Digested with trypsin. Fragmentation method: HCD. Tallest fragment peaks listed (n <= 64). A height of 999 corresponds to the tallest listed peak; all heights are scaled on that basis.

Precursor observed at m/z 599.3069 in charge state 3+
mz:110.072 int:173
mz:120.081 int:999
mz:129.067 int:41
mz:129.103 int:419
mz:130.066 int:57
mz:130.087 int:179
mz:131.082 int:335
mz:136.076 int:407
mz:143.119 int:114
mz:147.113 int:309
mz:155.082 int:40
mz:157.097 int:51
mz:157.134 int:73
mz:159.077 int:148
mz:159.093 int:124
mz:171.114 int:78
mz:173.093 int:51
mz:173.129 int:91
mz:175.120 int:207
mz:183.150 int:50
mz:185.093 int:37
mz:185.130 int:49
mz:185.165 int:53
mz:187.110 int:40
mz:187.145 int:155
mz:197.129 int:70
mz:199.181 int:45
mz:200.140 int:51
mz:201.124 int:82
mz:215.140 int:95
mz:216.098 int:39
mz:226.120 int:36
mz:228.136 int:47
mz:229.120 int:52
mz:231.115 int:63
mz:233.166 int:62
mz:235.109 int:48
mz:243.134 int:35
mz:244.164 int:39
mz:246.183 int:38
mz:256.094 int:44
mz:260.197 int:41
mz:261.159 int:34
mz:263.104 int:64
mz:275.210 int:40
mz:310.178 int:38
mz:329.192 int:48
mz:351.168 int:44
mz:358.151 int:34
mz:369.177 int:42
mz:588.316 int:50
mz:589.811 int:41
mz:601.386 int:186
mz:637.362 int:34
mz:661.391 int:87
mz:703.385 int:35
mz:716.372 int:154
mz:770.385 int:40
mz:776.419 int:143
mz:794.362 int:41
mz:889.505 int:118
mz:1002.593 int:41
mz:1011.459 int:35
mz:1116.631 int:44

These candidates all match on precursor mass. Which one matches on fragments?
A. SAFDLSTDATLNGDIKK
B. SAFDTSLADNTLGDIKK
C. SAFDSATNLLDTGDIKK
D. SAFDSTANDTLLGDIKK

Candidate C: SAFDSATNLLDTGDIKK. Series b and y, matched ions: 4 for A, 3 for B, 8 for C and 5 for D.

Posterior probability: 99%
Annotation: immonium F 120.081, y(1)-18 129.103, a(2) 131.082, y(1) 147.113, y(1)-17 130.087, b(2) 159.077, y(7) 776.419, y(8) 889.505, y(6) 661.391, y(10) 1116.631, y(9) 1002.593, y(2) 275.210